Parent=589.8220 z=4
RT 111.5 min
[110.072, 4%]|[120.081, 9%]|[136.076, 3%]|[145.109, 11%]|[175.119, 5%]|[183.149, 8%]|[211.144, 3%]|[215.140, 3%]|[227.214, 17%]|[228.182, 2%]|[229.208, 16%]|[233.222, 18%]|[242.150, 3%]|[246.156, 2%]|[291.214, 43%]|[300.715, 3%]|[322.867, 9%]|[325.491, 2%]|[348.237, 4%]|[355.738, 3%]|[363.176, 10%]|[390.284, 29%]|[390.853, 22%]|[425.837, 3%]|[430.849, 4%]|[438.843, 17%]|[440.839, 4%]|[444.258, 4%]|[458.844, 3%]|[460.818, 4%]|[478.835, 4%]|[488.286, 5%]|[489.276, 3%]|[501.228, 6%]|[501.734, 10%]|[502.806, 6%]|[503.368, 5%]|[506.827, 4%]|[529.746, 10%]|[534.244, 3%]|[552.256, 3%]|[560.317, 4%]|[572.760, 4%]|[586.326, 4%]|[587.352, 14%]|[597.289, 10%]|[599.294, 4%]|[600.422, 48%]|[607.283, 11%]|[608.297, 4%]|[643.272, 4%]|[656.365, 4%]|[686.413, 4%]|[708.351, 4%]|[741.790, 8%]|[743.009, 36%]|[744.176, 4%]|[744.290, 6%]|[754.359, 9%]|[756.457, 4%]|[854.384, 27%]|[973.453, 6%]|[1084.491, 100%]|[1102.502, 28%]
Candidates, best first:
1. [iTRAQ4plex]-NNSHQEFTLQATLQPIVK[iTRAQ4plex] (0.90)
Modifications: an iTRAQ 4-plex tag on the N-terminus and an iTRAQ 4-plex tag on K18 | Intensity explained: 53% | Bond coverage: 10 of 17 | Stretches of unproven order: N1-H4, Q10-Q14
Interpreted peaks: 291.214 -> y1, 390.284 -> y2, 503.368 -> y3, 600.422 -> y4, 300.715 -> y4(2+), 597.289 -> b4, 363.176 -> b5(2+), 854.384 -> b6, 501.228 -> b7(2+), 1102.502 -> b8, 608.297 -> b9(2+), 1084.491 -> b8-H2O, 599.294 -> b9-H2O(2+), 183.149 -> int. PI-CO, 211.144 -> int. PI, 215.140 -> int. TL, 242.150 -> int. LQ, 110.072 -> imm H, 120.081 -> imm F, 145.109 -> intact tag

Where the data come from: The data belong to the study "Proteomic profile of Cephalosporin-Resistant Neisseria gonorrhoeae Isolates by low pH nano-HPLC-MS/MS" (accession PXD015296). Species sampled: Neisseria gonorrhoeae. Sample conditions: material: cells; medium: GC agar; time: 20 h growth; extract: whole-cell lysate, tryptic peptides; itraq channels: reference strain ATCC 49226 (114) and three cephalosporin-resistant clinical isolates (115, 116, 117). Digestion protease: trypsin. Instrument of acquisition: Q Exactive.